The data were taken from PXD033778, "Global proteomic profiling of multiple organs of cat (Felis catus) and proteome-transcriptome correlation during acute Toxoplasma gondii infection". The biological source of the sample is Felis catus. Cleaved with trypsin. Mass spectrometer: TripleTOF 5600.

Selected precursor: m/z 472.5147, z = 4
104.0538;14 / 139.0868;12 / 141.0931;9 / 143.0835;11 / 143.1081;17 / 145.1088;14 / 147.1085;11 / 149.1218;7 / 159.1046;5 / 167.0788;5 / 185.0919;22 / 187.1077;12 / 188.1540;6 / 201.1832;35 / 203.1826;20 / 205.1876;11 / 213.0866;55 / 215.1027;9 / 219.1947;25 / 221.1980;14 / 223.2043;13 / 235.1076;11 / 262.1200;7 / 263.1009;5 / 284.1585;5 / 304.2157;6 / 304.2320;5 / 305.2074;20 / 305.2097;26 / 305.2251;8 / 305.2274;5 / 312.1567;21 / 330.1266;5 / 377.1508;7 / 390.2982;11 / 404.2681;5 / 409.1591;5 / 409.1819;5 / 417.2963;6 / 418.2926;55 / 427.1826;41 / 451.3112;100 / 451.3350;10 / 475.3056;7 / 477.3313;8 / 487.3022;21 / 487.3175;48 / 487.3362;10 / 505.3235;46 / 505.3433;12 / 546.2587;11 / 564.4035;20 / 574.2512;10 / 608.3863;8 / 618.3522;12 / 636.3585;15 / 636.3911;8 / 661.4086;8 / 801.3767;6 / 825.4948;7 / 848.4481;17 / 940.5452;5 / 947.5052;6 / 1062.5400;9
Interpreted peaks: y1 +K[iTRAQ8plex] = 451.3112 | y2 +L = 564.4035 | y4 +FN = 825.4948 | y5 +D = 940.5452 | b1 +[iTRAQ8plex]-I = 418.2926 | b2 +S = 505.3235 | b3 +M = 636.3585 | b5 +PD = 848.4481 | b6 +V = 947.5052 | b7 +D = 1062.5400 | y3-17 = 661.4086 | b2-18 = 487.3175 | b3-18 = 618.3522 | a1 = 390.2982 | a2 = 477.3313 | a3 = 608.3863 | DVD internal = 330.1266 | Imm-M = 104.0538 | intact tag = 305.2097
Hits:
- [iTRAQ8plex]-ISMPDVDFNLK[iTRAQ8plex] [confident]
Mods: an iTRAQ 8-plex tag on the N-terminus and an iTRAQ 8-plex tag on K11
Elemental formula: C71[13C]14H139N19[15N]2O24S
Theoretical neutral mass: 1886.0433 Da
Precursor mass error: -7.2 ppm
Cleavages seen: 8 of 10
Protein: AHNAK nucleoprotein (AHNAK, A0ABI8ARF9)
Residues: 2099-2109
Organism: Felis catus
Observed mass: 1886.030 Da
Residues whose order the peaks leave open: P4-D5, F8-N9